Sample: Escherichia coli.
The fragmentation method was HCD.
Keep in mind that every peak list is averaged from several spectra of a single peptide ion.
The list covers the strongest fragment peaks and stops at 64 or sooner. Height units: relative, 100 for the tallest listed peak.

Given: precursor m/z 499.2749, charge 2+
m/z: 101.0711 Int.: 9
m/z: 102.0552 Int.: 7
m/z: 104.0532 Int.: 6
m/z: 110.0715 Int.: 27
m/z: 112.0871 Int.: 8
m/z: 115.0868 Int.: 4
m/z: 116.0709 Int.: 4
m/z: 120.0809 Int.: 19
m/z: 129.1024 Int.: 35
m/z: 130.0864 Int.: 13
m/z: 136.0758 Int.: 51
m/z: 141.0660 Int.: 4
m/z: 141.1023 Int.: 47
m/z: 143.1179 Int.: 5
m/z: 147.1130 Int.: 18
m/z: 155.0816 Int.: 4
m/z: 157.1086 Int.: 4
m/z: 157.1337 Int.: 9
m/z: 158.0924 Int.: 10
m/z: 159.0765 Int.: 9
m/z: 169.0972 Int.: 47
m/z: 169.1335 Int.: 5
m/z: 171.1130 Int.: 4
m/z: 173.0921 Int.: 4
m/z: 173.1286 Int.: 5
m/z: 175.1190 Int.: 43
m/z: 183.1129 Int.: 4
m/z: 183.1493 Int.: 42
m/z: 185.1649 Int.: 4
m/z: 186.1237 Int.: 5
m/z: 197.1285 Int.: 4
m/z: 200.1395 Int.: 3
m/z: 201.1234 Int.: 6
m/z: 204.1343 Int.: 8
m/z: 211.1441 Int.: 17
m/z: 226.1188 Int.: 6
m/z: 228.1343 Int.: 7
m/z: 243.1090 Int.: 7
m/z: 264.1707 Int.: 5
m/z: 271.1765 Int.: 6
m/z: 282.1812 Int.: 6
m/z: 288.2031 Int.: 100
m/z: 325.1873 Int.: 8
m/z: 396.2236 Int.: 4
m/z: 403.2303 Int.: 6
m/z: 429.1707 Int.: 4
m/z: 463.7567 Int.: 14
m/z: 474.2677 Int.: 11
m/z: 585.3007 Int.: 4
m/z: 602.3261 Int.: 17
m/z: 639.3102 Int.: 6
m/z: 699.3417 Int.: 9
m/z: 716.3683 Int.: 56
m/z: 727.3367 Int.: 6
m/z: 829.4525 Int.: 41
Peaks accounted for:
175.1190,y(1)
288.2031,y(2)
403.2303,y(3)
474.2677,y(4)
602.3261,y(5)
716.3683,y(6)
829.4525,y(7)
463.7567,y(8) 2+
169.0972,b(2)
282.1812,b(3)
396.2236,b(4)
157.1086,y(1)-H2O
158.0924,y(1)-NH3
271.1765,y(2)-NH3
585.3007,y(5)-NH3
699.3417,y(6)-NH3
264.1707,b(3)-H2O
141.1023,a(2)
183.1493,int(PL-CO)
200.1395,int(LN-CO)
211.1441,int(PL)
228.1343,int(LN)
243.1090,int(NQ)
325.1873,int(PLN)
429.1707,int(NQAD)
639.3102,int(PLNQAD)
101.0711,Imm-Q
112.0871,Imm-R-NH3
Match: APLNQADLR
How sure: 99%
PTMs: none | Molecular formula: C42H72N14O14 | Monoisotopic mass: 996.5352 Da | Bonds covered: 8 of 8 | Source protein: Probable D,D-dipeptide-binding periplasmic protein DdpA (ddpA, P76128) | Position in protein: 287-295 | Stretches of unproven order: none